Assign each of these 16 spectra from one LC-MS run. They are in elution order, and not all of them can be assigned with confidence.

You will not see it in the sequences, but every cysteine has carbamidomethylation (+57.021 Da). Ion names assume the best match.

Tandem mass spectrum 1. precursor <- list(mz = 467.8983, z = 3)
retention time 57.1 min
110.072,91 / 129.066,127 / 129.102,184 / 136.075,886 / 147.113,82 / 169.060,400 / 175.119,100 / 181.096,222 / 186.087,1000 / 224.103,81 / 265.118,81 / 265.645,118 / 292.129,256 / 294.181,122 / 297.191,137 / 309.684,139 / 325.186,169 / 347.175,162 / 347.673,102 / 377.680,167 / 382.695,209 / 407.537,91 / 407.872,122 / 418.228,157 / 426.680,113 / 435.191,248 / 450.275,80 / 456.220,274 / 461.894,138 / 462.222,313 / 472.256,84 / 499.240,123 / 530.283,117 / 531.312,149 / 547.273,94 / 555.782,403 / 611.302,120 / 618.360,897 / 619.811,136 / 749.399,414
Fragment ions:
ion	m/z
y1 +R	175.119
y7^2	435.191
y8^2 +K	499.240
y9^2 +I	555.782
y10^2 +Q	619.811
b2 +YQ	292.129
y7-17^2	426.680
y9-17^2	547.273
y10-17^2	611.302
prec-18^3	461.894
prec-17^3	462.222
immonium Y	136.075
Candidate: YQIKDVINQSR, carrying a calcium ion in place of two protons (+37.947 Da) at an undetermined site (probable)

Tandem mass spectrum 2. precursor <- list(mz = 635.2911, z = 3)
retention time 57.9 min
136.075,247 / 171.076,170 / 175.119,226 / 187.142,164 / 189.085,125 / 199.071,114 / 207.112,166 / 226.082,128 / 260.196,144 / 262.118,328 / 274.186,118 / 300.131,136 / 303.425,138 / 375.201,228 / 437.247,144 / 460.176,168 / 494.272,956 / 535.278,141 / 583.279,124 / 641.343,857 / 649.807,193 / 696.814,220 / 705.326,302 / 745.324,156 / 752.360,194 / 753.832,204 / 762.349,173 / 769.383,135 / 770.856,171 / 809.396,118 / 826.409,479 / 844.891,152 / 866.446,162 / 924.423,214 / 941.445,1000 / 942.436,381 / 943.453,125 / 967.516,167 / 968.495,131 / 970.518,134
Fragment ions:
ion	m/z
y1 +R	175.119
y2 +V	274.186
y3 +Y	437.247
y4 +G	494.272
y5 +F	641.343
y7 +GQ	826.409
y8 +N[Deamidated]	941.445
y9^2 +K	535.278
y11^2 +DN	649.807
y13^2 +NQ	770.856
y6-17	752.360
y7-17	809.396
y8-17	924.423
y12-17^2	705.326
y13-17^2	762.349
b2-18	199.071
b4-18	460.176
a2	189.085
internal-FN	262.118
immonium Y	136.075
Candidate: ESFNQDNKN[Deamidated]GQFGYVR (confident)
Matched intensity: 65%
Bond coverage: 10 of 15

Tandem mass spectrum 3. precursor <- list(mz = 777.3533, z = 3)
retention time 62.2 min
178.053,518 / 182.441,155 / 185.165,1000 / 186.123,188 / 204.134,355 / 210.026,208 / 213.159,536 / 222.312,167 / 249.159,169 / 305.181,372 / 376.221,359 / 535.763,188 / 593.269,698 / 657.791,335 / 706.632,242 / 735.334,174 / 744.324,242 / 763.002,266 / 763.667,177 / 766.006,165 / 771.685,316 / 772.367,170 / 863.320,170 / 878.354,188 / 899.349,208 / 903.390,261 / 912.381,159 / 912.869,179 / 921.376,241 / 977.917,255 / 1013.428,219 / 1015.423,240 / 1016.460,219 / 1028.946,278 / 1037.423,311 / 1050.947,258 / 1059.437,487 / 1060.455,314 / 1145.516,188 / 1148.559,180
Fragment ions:
ion	m/z
y2 +GK	204.134
y3 +T	305.181
y10	1016.460
y11 +E	1145.516
y17^2	921.376
y19^2 +YI	1059.437
y19^3	706.632
y20^3 +L	744.324
b2 +VL	213.159
b3 +Y	376.221
b10^2	593.269
b11^2 +E	657.791
b16^2	912.381
b17^2 +M	977.917
b18^2 +A	1013.428
y2-18	186.123
y17-17^2	912.869
y19-17^2	1050.947
b16-18^2	903.390
a2	185.165
prec-17^3	771.685
Candidate: VLYITAHPHDEATSYSMATGK with a calcium ion in place of two protons (+37.947 Da); the site is not settled (possible)

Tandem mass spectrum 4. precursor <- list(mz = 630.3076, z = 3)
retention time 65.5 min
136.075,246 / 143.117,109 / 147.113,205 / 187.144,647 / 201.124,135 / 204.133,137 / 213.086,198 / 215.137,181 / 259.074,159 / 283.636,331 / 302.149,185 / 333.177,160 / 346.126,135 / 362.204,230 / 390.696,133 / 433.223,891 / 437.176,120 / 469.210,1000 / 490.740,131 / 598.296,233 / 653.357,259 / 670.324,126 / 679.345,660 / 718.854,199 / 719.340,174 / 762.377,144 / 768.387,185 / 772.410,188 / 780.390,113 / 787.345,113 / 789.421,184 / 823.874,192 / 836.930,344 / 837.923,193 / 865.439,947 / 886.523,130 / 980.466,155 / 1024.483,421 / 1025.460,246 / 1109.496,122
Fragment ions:
ion	m/z
y1 +K	147.113
y2 +G	204.133
y4 +GT	362.204
y6 +YK	653.357
y7 +D	768.387
y8 +P	865.439
y8^2	433.223
y9 +D	980.466
y9^2	490.740
y10 +E	1109.496
b2 +M[Oxidation]E[Dehydrated]	259.074
b4 +PL	469.210
b6 +PL	679.345
b7 +T	780.390
b7-18	762.377
internal-LT-28	187.144
internal-DP	213.086
internal-LT	215.137
internal-TED	346.126
immonium Y	136.075
Candidate: M[Oxidation]E[Dehydrated]PLPLTEDPDYKGTGK (probable)
Matched intensity: 63%
Bond coverage: 11 of 16

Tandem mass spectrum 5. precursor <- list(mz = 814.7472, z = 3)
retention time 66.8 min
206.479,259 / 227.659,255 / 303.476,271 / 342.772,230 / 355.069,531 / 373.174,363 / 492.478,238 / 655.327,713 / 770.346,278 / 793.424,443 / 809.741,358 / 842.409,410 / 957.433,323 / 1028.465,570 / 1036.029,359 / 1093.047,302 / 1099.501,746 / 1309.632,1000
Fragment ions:
ion	m/z
y8	957.433
y9 +A	1028.465
y10 +A	1099.501
y12 +PL	1309.632
y12^2	655.327
y20^2	1093.047
b3 +KEN[Deamidated]	373.174
b8	842.409
Candidate: KEN[Deamidated]GLGELKYPLAADTNHEVSR (likely)

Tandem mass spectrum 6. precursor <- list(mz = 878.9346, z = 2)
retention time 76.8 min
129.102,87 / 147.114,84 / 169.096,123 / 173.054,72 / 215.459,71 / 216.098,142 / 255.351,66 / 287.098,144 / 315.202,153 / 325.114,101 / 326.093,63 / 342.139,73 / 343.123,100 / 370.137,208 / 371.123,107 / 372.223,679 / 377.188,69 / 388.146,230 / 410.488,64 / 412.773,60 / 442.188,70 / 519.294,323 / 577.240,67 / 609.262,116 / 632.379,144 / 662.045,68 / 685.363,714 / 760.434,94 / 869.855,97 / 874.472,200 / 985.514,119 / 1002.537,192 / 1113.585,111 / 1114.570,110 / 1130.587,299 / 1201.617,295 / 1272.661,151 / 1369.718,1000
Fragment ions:
ion	m/z
y1 +K	147.114
y3 +PA	315.202
y4 +G	372.223
y5 +F	519.294
y6 +L	632.379
y7 +Q	760.434
y8 +N	874.472
y9 +Q	1002.537
y10 +Q	1130.587
y11 +A	1201.617
y12 +A	1272.661
y13 +P	1369.718
y13^2	685.363
b2 +N[Deamidated]G	173.054
b3 +N	287.098
b4 +T	388.146
y1-18	129.102
y9-17	985.514
y10-17	1113.585
b4-18	370.137
b4-17	371.123
b7-18	609.262
internal-PA	169.096
internal-NT	216.098
Candidate: N[Deamidated]GNTPAAQQNQLFGPAK (confident)
Matched intensity: 84%
Bond coverage: 14 of 16

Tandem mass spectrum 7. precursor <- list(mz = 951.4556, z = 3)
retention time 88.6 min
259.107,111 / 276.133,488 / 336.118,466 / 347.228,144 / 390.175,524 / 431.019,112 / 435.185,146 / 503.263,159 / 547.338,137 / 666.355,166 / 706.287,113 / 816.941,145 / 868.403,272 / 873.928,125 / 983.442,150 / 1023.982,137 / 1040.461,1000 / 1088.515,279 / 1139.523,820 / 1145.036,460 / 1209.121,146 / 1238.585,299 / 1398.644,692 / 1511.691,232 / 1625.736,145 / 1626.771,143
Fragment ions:
ion	m/z
y3 +TVK	347.228
y5 +TV	547.338
y15^2	873.928
y18^2 +AND	1023.982
y19^2 +E	1088.515
y20^2 +L	1145.036
y21^2 +K	1209.121
b3 +GDY	336.118
b4 +V	435.185
Candidate: GDYVKLEANDDYYGGRPYLDTVTVK as its M+1 isotope (probable)
Matched intensity: 27%
Bond coverage: 8 of 24

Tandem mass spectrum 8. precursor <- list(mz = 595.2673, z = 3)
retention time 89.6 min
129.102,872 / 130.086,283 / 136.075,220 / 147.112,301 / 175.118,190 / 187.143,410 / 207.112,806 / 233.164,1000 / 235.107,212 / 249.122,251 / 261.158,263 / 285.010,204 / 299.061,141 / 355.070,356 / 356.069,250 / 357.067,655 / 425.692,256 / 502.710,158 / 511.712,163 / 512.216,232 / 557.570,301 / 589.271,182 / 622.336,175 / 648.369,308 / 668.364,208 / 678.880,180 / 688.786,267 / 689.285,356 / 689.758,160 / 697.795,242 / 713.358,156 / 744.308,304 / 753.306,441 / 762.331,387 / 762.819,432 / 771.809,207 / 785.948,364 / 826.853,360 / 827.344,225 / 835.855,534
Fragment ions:
ion	m/z
y1 +K	147.112
y6	713.358
y9^2 +GD[Cation:Ca]V	511.712
y12^2 +KED	697.795
y14^2 +FE	835.855
y14^3	557.570
b2 +LF	261.158
y1-18	129.102
y1-17	130.086
y9-18^2	502.710
y12-18^2	688.786
y12-17^2	689.285
y13-18^2	753.306
y14-18^2	826.853
y14-17^2	827.344
a2	233.164
internal-FS-28	207.112
internal-FS	235.107
Candidate: LFEKEDGDVFQGFSK and a calcium ion in place of two protons (+37.947 Da), position not fixed by the fragments (possible)

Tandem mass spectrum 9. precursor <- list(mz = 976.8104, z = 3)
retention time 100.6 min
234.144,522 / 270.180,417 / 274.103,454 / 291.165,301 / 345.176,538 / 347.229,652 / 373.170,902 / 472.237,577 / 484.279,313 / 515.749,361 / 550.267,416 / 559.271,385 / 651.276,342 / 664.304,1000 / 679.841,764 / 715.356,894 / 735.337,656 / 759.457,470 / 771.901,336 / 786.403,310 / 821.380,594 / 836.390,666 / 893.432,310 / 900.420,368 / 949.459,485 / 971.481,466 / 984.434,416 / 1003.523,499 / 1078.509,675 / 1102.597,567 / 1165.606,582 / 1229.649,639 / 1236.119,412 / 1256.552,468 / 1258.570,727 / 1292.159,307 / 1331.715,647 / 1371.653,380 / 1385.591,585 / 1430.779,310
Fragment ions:
ion	m/z
y3 +SGK	291.165
y6 +CEA	651.276
y8 +GI	821.380
y9 +Y	984.434
y12 +NGT	1256.552
y13 +E	1385.591
y18^2	949.459
b7	893.432
b8^2 +H	515.749
b9^2 +S	559.271
b11^2 +LQ	679.841
b12^2 +A	715.356
b13^2 +I	771.901
y4-17	345.176
b9-18^2	550.267
Candidate: EHLRDIEHSLQAIENGTYGICEASGK as its M+1 isotope (probable)
Matched intensity: 35%
Bond coverage: 11 of 25

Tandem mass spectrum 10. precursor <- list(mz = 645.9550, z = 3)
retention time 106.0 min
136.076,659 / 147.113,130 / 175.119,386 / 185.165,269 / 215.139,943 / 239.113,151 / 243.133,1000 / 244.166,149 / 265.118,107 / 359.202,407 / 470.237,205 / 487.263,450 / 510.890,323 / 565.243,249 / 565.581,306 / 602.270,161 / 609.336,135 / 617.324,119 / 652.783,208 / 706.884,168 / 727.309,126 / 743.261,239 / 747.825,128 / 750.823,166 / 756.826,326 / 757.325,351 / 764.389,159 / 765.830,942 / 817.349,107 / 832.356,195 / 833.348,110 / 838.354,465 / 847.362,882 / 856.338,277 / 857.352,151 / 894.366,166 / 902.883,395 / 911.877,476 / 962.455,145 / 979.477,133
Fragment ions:
ion	m/z
y1 +R	175.119
y3 +PS	359.202
y4 +Q	487.263
y11^2	652.783
y13^2 +PE	765.830
y13^3	510.890
y14^2 +Y	847.362
y14^3	565.243
y15^2 +E	911.877
b2 +IE	243.133
y4-17	470.237
y13-18^2	756.826
y14-18^2	838.354
y15-18^2	902.883
a2	215.139
immonium Y	136.076
y14^3 M+1	565.581
y13-18^2 M+1	757.325
Candidate: IEYPEGMYLSIDQPSR and a calcium ion in place of two protons (+37.947 Da), position not fixed by the fragments (possible)

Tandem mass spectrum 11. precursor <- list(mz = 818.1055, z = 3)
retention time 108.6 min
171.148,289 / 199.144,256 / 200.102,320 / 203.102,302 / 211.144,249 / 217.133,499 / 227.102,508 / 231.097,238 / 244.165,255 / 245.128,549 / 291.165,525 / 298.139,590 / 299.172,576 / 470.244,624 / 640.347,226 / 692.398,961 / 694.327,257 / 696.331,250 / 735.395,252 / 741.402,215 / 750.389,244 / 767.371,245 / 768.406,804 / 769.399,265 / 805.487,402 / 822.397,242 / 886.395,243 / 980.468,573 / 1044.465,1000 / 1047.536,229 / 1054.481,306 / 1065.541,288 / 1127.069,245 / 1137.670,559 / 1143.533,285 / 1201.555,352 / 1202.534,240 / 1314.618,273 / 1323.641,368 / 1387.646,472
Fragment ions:
ion	m/z
y6	692.398
y7 +L	805.487
y10 +GFK	1137.670
b2 +TE	231.097
b9	1054.481
b10 +F	1201.555
b11 +L	1314.618
a2	203.102
Candidate: TEQETHSLQFLGFKLPVSYVK as its M+1 isotope (probable)
Matched intensity: 22%
Bond coverage: 6 of 20

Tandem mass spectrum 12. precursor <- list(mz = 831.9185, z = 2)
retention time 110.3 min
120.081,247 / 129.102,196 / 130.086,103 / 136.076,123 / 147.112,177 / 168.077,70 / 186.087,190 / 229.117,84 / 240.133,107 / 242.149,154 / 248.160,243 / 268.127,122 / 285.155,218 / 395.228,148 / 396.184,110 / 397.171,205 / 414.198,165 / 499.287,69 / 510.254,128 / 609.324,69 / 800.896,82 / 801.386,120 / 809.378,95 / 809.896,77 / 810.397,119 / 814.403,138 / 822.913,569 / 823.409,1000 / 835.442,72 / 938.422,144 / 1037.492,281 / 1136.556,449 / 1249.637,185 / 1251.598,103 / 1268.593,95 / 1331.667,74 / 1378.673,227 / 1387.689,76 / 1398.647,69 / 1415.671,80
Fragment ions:
ion	m/z
y1 +K	147.112
y2 +T	248.160
y3 +F	395.228
y8	938.422
y9 +V	1037.492
y10 +V	1136.556
y11 +I	1249.637
y12 +E	1378.673
b2 +QG	186.087
b3 +V	285.155
b4 +E	414.198
b13	1415.671
y1-18	129.102
y1-17	130.086
b2-18	168.077
b3-17	268.127
b4-18	396.184
b4-17	397.171
b5-17	510.254
b6-17	609.324
b13-17	1398.647
a13	1387.689
prec-18^2	822.913
prec-17^2	823.409
internal-VE	229.117
immonium F	120.081
Candidate: QGVEIVVESTGFFTK with a sodium ion in place of a proton (+21.982 Da); the site is not settled (probable)

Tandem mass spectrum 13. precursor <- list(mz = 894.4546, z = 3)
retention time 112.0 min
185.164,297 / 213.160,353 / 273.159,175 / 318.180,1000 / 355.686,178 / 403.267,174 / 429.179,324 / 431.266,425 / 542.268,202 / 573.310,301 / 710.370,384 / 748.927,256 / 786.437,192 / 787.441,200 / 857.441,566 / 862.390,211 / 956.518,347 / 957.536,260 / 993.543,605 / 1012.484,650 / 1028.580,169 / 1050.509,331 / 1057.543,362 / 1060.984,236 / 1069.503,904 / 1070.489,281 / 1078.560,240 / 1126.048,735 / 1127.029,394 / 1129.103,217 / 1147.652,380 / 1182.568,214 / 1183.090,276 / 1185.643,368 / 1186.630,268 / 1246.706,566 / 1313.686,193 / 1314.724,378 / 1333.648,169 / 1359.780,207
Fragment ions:
ion	m/z
y5	573.310
y6 +H	710.370
y6^2	355.686
y7 +F	857.441
y8 +V	956.518
y9 +T	1057.543
y17^2	1012.484
y18^2 +N	1069.503
y19^2 +I	1126.048
b3 +GLF	318.180
b4 +I	431.266
y18-17^2	1060.984
a4	403.267
Candidate: GLFIINPEGELQYQTVFHNNIGR + a sodium ion in place of a proton (+21.982 Da) (site open) (possible)

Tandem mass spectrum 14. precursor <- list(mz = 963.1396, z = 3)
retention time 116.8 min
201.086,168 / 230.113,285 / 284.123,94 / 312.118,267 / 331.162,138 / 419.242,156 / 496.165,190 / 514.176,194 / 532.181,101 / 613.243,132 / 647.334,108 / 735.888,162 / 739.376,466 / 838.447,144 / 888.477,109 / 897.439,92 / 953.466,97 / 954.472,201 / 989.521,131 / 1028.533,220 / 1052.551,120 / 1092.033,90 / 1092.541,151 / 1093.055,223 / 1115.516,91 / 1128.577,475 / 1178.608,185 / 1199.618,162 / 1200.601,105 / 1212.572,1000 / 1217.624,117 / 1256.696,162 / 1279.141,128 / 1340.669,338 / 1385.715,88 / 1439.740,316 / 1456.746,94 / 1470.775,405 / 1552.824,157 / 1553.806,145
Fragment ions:
ion	m/z
y3 +IMR	419.242
y7	897.439
y9 +SM	1115.516
y10 +P	1212.572
y11 +K	1340.669
y12 +V	1439.740
y13 +I	1552.824
y18^2	1028.533
y19^2 +E	1093.055
y20^2 +A	1128.577
y23^2 +SDV	1279.141
b2 +EA	201.086
b5 +ESD	532.181
b3-18	312.118
b5-18	514.176
b6-18	613.243
Candidate: EAESDVAEGADFLIVKPSMSYLDIMR as its M+1 isotope (confident)
Matched intensity: 51%
Bond coverage: 13 of 25

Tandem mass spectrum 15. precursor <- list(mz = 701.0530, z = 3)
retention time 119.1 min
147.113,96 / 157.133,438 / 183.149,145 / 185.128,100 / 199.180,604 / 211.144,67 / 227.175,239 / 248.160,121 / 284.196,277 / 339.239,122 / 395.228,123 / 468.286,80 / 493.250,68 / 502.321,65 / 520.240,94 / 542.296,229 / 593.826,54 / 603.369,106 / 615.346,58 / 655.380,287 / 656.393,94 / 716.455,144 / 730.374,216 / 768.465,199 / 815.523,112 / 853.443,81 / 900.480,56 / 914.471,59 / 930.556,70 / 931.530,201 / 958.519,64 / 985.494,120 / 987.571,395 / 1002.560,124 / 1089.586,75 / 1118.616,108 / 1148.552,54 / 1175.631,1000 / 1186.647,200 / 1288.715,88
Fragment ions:
ion	m/z
y1 +K	147.113
y2 +T	248.160
y3 +F	395.228
y4 +F	542.296
y5 +L	655.380
y6 +L	768.465
y7 +Y	931.530
y8 +A	1002.560
y9 +S	1089.586
y10 +P	1186.647
y10^2	593.826
y14^2	853.443
y16^2 +PI	958.519
b2 +AI	185.128
a2	157.133
internal-PIK	339.239
internal-KEFD	520.240
internal-PIKEF	615.346
internal-PIKEFD	730.374
Candidate: AIPIKEFDPSAYLLFFTK as its M+1 isotope (confident)
Matched intensity: 42%
Bond coverage: 12 of 17

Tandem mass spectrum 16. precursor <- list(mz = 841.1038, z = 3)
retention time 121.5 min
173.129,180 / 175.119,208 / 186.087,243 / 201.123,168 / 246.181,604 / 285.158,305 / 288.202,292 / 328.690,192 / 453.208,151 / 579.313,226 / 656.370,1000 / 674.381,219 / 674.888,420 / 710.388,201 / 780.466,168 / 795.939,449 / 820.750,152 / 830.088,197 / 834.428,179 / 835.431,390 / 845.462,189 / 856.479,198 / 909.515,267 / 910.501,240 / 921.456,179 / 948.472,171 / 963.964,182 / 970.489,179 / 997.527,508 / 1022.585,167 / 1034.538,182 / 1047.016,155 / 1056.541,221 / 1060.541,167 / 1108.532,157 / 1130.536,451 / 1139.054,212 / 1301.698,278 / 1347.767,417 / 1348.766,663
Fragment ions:
ion	m/z
y1 +R	175.119
y2 +I	288.202
y6	780.466
y7 +E	909.515
y8 +I	1022.585
y11 +PDL	1347.767
y11^2	674.381
y14^2 +GN[Deamidated]A	795.939
y15^2 +V	845.462
prec-18^3	834.428
y11^2 M+1	674.888
y11 M+1	1348.766
Candidate: QEDQDTLVGN[Deamidated]APDLIEHLLEIR as its M+2 isotope (possible); QEDQDTLVGNAPDLIEHLLEIR as its M+3 isotope (unlikely)
The 1 Da shift has two readings: isotope or deamidation.

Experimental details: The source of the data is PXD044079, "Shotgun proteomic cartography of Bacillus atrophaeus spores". Sample from Bacillus atrophaeus ATCC 9372. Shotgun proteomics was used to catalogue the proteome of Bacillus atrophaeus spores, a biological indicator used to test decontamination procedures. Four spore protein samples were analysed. Conditions of this sample: strain: ATCC 9372; material: spores; extract: SDS-PAGE single band, trypsin digest. Cleaved with trypsin. The data come from Q Exactive HF.